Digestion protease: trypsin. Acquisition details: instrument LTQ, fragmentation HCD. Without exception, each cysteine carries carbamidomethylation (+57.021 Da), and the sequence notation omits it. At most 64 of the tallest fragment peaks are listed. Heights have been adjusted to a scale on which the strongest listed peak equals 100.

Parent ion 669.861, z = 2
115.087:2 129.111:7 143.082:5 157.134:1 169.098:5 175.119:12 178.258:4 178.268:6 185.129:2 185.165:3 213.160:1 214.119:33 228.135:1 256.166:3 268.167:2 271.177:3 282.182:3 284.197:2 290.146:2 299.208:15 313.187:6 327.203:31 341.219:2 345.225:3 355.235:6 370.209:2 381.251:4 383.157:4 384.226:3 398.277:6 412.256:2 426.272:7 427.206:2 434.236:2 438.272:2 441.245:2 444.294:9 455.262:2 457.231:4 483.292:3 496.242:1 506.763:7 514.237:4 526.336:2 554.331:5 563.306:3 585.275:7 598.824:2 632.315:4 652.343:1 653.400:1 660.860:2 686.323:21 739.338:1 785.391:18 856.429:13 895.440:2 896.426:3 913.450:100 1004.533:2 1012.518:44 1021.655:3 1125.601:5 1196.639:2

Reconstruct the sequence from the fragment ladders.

The precursor's neutral mass is 1337.707 Da, given m/z 669.861 and charge 2+.

Start at 19.018 (water plus a proton) and follow the y series from the C-terminus:
y1 175.119: +156.101 = R
y2 290.146: +115.027 = D
y3 427.206: +137.060 = H
y4 514.237: +87.031 = S
y5 585.275: +71.038 = A
y6 686.323: +101.048 = T
y7 785.391: +99.068 = V
y8 856.429: +71.038 = A
y9 913.450: +57.021 = G
y10 1012.518: +99.068 = V
y11 1125.601: +113.083 = L/I
y12 1196.639: +71.038 = A
Step from the last y ion to MH+: 142.08 = a gap consistent with A + A

The b series goes from the N-terminus, and its starting value is a proton (1.007):
b2 143.082: +142.075 = a gap consistent with A + A
b3 214.119: +71.037 = A
b4 327.203: +113.084 = L/I
b5 426.272: +99.069 = V
b6 483.292: +57.020 = G
b7 554.331: +71.039 = A
b8 653.400: +99.069 = V

These steps get as far as (142.075 Da)ALVGAVTASHDR, leaving the gaps open. L stands for leucine or isoleucine, which have the same mass.

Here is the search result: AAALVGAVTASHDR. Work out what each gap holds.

- AA: calculated 142.074, observed 142.075
The whole peptide comes to 1337.705 Da, against 1337.707 measured.

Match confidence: 99%
Labelled peaks:
115.087	a2
143.082	b2
157.134	int(AL-28)
175.119	y1
185.129	int(AL)
185.165	int(LV-28)
213.160	int(LV)
214.119	b3
228.135	int(VGA)
256.166	int(AAL)
284.197	int(ALV)
290.146	y2
299.208	a4
327.203	b4
341.219	int(ALVG)
355.235	int(AALV)
398.277	a5
426.272	b5
427.206	y3
457.231	y9(2+)
483.292	b6
506.763	y10(2+)
514.237	y4
526.336	a7
554.331	b7
563.306	y11(2+)
585.275	y5
598.824	y12(2+)
653.400	b8
660.860	precursor-18(2+)
686.323	y6
785.391	y7
856.429	y8
895.440	y9-18
896.426	y9-17
913.450	y9
1012.518	y10
1125.601	y11
1196.639	y12